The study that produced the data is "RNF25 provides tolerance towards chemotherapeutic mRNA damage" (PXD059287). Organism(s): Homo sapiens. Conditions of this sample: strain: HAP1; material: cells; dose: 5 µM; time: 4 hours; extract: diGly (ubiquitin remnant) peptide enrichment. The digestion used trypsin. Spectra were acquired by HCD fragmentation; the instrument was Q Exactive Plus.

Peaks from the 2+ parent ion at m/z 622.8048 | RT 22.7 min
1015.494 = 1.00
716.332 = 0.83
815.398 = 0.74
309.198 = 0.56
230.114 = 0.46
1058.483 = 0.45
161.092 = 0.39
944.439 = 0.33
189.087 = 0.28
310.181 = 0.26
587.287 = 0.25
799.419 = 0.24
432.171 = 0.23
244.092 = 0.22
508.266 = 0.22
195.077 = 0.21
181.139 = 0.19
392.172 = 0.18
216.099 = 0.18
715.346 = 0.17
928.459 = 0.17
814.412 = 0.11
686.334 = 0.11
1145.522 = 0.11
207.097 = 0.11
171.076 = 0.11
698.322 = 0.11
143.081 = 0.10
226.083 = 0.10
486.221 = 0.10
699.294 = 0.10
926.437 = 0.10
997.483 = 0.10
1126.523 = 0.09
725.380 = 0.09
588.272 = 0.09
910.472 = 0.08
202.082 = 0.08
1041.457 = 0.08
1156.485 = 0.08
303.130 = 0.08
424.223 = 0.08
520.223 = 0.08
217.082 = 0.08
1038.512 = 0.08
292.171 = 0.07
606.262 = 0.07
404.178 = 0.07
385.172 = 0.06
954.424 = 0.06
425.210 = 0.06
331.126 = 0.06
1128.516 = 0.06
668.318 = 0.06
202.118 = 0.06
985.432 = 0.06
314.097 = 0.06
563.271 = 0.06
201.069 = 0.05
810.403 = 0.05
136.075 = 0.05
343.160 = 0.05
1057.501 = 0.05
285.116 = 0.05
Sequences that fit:
  TQSELR[+10.0083]PSETS (confidence 99%)
Calculated monoisotopic mass: 1243.5920 Da
Error: +2.5 ppm
Explained intensity: 27%
Bonds covered: 6 of 10
Measured neutral mass: 1243.595 Da
Order not shown by the fragments: T1-Q2, P7-E9, T10-S11
Labelled peaks:
- y2, 207.097
- y5, 520.223
- y6, 686.334
- y7, 799.419
- y8, 928.459
- y9, 1015.494
- b2, 230.114
- b6, 725.380
- b9, 1038.512
- y2-H2O, 189.087
- y6-H2O, 668.318
- y9-H2O, 997.483
- y10-NH3, 1126.523
- y10-H2O++, 563.271
- a2, 202.118